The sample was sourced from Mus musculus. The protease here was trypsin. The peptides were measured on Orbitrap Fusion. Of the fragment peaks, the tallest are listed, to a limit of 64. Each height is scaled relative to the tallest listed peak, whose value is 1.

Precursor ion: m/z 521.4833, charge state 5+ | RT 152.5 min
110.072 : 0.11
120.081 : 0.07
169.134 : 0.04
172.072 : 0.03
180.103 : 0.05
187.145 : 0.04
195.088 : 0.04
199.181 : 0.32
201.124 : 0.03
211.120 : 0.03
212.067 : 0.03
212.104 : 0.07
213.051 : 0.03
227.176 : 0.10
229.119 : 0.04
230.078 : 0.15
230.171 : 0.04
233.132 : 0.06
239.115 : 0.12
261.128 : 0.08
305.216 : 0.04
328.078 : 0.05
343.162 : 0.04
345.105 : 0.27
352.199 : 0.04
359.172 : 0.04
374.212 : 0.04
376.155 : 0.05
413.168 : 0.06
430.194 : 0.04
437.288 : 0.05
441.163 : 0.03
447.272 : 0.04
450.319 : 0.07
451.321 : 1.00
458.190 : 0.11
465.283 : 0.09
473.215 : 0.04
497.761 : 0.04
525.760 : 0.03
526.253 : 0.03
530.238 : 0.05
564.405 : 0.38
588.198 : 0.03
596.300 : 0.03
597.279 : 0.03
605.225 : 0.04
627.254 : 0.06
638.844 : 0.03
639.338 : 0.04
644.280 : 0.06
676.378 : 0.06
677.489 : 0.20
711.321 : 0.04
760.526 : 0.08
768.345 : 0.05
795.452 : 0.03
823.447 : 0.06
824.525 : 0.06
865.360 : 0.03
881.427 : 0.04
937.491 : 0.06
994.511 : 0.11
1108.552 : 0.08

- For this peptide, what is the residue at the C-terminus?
  Lysine, i.e. K.

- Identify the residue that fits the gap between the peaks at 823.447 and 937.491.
  They sit 114.044 apart, and that matches asparagine (N) (residue mass 114.043).

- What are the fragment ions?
  y(1) 451.321 | y(2) 564.405 | a(2) 199.181 | DND internal 345.105 | y(3) 677.489 | DN internal 230.078 | TH internal 239.115 | imm H 110.072 | b(9) 994.511 | LDND internal 458.190 | b(2) 227.176 | b(4) 465.283 | b(10) 1108.552 | IM[Oxidation] internal 261.128 | y(4)-CH4SO 760.526 | imm F 120.081 | PN internal 212.104 | IM[Oxidation]-CO internal 233.132 | y(4) 824.525 | b(7) 823.447 | PNFNGN internal 644.280 | b(8) 937.491 | b(6) 676.378 | PNFNG internal 530.238 | DIM[Oxidation] internal 376.155 | a(4) 437.288 | PNFN internal 473.215 | LDN internal 343.162 | intact tag 305.216 | LD internal 229.119 | IM[Oxidation]L internal 374.212 | b(9) 2+ 497.761 | PNF internal 359.172 | ITH internal 352.199 | b(16)-H2O 2+ 881.427 | b(4)-H2O 447.272 | TH-CO internal 211.120 | LD-CO internal 201.124 | b(11)-H2O 2+ 596.300 | NG internal 172.072 | a(7) 795.452

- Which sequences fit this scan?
  IITHPNFNGNTLDNDIM[Oxidation]LIK[TMTpro] - near certain, 99%

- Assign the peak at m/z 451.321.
  The peak at m/z 451.321 is y(1): the last residue (K), charge 1+.